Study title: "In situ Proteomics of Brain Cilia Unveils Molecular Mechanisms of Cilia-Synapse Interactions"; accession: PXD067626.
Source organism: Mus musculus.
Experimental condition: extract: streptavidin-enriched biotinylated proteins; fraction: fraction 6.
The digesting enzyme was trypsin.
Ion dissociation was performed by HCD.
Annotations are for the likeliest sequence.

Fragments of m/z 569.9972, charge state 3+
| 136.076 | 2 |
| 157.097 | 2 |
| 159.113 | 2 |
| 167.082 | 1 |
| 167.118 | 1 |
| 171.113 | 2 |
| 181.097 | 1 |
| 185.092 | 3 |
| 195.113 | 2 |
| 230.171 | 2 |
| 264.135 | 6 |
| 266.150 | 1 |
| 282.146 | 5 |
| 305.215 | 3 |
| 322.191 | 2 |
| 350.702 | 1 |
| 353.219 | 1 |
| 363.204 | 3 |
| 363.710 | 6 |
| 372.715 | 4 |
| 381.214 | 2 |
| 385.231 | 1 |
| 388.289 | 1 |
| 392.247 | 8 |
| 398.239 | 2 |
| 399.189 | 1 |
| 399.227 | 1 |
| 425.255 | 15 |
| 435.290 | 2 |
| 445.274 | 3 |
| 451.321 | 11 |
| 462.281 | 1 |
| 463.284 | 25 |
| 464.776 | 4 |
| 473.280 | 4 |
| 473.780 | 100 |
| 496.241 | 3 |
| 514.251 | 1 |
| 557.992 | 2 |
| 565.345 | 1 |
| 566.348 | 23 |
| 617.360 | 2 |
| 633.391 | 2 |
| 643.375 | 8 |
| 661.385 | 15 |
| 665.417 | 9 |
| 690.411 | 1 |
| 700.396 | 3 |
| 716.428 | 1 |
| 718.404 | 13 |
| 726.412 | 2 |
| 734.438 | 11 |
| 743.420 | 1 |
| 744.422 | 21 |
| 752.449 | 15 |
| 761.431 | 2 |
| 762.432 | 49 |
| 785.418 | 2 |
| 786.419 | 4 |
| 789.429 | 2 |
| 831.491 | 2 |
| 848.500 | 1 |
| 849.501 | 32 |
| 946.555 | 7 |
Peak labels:
451.321 y1
566.348 y2
665.417 y3
752.449 y4
849.501 y5
425.255 y5++
946.555 y6
473.780 y6++
392.247 b1
463.284 b2
661.385 b4
762.432 b5
734.438 y4-H2O
831.491 y5-H2O
464.776 y6-H2O++
445.274 b2-H2O
643.375 b4-H2O
744.422 b5-H2O
435.290 a2
633.391 a4
157.097 int(PS-CO)
167.082 int(PS-H2O)
167.118 int(PP-CO)
185.092 int(PS)
195.113 int(PP)
264.135 int(PPS-H2O)
282.146 int(PPS)
381.214 int(PPSV)
399.189 int(PSVD)
496.241 int(PPSVD)
305.215 cleaved tag
Peptide call: (tmtpro)-SAPTTPPSVDK(tmtpro) 99%
Modified residues: a TMTpro tag on the N-terminus and a TMTpro tag on K11; Molecular formula: C63[13C]14H128N14[15N]4O24; Calculated monoisotopic mass: 1706.9700 Da; Matched intensity: 84%; From protein: Serine/threonine-protein phosphatase 2A 56 kDa regulatory subunit epsilon isoform (Ppp2r5e, Q61151); Protein positions: 3-13; Measured neutral mass: 1706.970 Da; Peptide ends: one end was not made by the enzyme; Order taken from the database: P3-T4